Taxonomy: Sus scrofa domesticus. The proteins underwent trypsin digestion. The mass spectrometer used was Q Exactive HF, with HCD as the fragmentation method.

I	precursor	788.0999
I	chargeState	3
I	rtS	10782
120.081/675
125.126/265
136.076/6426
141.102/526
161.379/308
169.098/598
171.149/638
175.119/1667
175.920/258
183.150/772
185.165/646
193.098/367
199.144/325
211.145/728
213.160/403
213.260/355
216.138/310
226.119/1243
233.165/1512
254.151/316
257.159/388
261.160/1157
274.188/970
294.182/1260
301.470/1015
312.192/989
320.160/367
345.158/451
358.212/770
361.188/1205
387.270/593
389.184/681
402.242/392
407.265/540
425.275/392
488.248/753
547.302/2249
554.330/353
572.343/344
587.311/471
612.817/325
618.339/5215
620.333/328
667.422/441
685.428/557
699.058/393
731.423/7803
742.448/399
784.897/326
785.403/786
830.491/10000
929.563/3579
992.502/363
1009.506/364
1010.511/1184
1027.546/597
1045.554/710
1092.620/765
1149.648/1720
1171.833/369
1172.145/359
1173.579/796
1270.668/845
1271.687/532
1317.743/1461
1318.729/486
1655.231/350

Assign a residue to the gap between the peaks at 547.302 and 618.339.
With a residue mass of 71.037, alanine (A) matches the gap of 71.037.

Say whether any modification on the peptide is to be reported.
Yes, record carbamidomethylation on C19.

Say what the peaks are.
175.119 y1 +R | 274.188 y2 +V | 387.270 y3 +L | 547.302 y4 +C(+57.02) | 618.339 y5 +A | 731.423 y6 +I | 830.491 y7 +V | 929.563 y8 +V | 1092.620 y9 +Y | 1149.648 y10 +G | 1317.743 y12 +PA | 261.160 b2 +IF | 358.212 b3 +P | 572.343 b5 +LT | 685.428 b6 +L | 742.448 b7 +G | 1045.554 b10 +SSE | 1270.668 b13 +PAG | 257.159 y2-NH3 | 554.330 b5-H2O | 667.422 b6-H2O | 1027.546 b10-H2O | 233.165 a2 | 141.102 internal-PA-CO | 169.098 internal-PA | 171.149 internal-VV-CO | 183.150 internal-PL-CO | 185.165 internal-VI-CO | 199.144 internal-VV | 211.145 internal-PL | 213.160 internal-VI | 226.119 internal-PAG | 294.182 internal-PLT-H2O | 312.192 internal-PLT | 320.160 internal-GYV | 345.158 internal-IAC(+57.02) | 389.184 internal-PAGY | 425.275 internal-PLTL | 488.248 internal-PAGYV | 120.081 imm. F | 136.076 imm. Y

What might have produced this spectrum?
1) IFPLTLGSSEPAGYVVIAC(+57.02)LVR, probability 99%

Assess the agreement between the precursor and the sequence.
With a calculated m/z of 788.0995, the error comes to +0.5 ppm.

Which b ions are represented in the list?
b2, b3, b5, b6, b7, b10 and b13.

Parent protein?
IgM (A0A480QMR6), residues 47 to 68; number of other genes with the same peptide: 6.